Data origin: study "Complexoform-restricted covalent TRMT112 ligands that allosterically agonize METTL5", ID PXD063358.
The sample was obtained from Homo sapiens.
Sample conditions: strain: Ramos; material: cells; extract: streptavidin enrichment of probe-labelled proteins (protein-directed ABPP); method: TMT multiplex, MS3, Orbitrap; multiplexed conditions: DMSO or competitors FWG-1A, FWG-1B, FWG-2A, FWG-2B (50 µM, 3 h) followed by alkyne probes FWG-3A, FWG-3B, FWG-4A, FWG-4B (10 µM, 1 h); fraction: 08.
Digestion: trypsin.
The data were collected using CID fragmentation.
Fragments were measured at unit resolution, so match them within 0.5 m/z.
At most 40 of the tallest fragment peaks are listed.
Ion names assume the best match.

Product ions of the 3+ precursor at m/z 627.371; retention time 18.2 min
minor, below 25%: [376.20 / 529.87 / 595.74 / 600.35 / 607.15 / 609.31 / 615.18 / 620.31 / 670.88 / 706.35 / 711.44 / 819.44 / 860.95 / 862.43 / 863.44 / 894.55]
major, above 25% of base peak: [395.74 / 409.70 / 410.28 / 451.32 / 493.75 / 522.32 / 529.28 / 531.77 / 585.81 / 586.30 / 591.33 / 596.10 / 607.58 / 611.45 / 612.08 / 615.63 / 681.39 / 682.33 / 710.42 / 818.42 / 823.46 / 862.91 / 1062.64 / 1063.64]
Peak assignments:
451.32,y1+
522.32,y2+
710.42,y4+
823.46,y5+
894.55,y6+
1062.64,y8+
531.77,y8++
600.35,y9++
376.20,b1+
681.39,b4+
818.42,b5+
409.70,b5++
493.75,b7++
529.28,b8++
585.81,b9++
591.33,y9-H2O++
620.31,b10-H2O++
670.88,b11-H2O++
706.35,b12-H2O++
682.33,b4+ M+1
711.44,y4+ M+1
819.44,b5+ M+1
1063.64,y8+ M+1
Possible peptides:
1. [+304.2071]-APAHHPAAISTAK[+304.2071]: almost certain, 99%
Modified residues: a TMTpro tag on the N-terminus and a TMTpro tag on K13 | Chemical formula: C72[13C]14H140N20[15N]4O22 | Backbone bonds with an ion: 8 of 12 | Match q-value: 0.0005